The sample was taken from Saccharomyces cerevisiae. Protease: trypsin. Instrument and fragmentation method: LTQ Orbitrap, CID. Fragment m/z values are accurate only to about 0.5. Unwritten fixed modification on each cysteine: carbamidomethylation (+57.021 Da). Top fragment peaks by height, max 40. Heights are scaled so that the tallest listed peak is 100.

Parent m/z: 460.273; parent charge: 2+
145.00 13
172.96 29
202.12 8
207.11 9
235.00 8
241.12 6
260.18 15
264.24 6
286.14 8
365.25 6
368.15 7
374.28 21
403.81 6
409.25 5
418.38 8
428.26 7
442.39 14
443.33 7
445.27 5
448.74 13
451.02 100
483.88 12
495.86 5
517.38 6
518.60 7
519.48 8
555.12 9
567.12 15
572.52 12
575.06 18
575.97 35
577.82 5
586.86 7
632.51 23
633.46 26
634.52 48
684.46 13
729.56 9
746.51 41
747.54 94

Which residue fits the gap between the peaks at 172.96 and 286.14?
Here the gap is 113.18, a match for leucine or isoleucine (L/I) with its residue mass of 113.08.

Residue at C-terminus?
That is lysine (K).

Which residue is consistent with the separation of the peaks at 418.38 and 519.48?
It works out to 101.10, which fits threonine (T) (residue mass 101.05).

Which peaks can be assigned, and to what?
| m/z | ion |
|---|---|
| 418.38 | y_4 |
| 519.48 | y_5 +T |
| 260.18 | y_5(2+) |
| 634.52 | y_6 +D |
| 747.54 | y_7 +I |
| 374.28 | y_7(2+) |
| 172.96 | b_2 +TA |
| 286.14 | b_3 +I |
| 729.56 | y_7-18 |
| 145.00 | a_2 |
| 684.46 | a_7 |
| 451.02 | prec-18(2+) |

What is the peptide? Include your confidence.
TAIDTPLGK[+4.0251], 0.99